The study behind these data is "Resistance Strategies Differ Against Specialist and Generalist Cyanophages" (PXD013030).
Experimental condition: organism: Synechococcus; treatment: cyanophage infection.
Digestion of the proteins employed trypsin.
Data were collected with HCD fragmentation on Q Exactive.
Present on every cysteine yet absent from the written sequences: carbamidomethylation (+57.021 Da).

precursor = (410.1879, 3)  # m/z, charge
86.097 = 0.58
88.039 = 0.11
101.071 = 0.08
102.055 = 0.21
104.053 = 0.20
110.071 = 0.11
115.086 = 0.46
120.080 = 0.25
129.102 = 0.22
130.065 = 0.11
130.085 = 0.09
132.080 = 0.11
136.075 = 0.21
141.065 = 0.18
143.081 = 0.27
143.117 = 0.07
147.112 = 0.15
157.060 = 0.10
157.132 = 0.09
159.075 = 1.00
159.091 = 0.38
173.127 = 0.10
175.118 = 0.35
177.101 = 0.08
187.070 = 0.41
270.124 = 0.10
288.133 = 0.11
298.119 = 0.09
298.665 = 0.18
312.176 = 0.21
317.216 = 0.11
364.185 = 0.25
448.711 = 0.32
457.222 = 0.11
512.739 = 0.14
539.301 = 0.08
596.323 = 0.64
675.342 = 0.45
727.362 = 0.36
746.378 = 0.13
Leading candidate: DAEWMGQVHR
Assignment confidence: 0.99
Modified residues: none | Calculated mass: 1227.5455 Da | Precursor error: -2.9 ppm | Cleavages seen: 7 of 9 | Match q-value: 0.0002 | Order not shown by the fragments: D1-A2, Q7-V8
Ion assignments: a2 159.075; y5 596.323; b2 187.070; imm W 159.091; y6 727.362; y1 175.118; y7-NH3²⁺ 448.711; y6²⁺ 364.185; imm E 102.055; y2 312.176; imm M 104.053; y5²⁺ 298.665; y8-H2O²⁺ 512.739; a1 88.039; imm H 110.071; y7²⁺ 457.222; y4 539.301; imm Q 101.071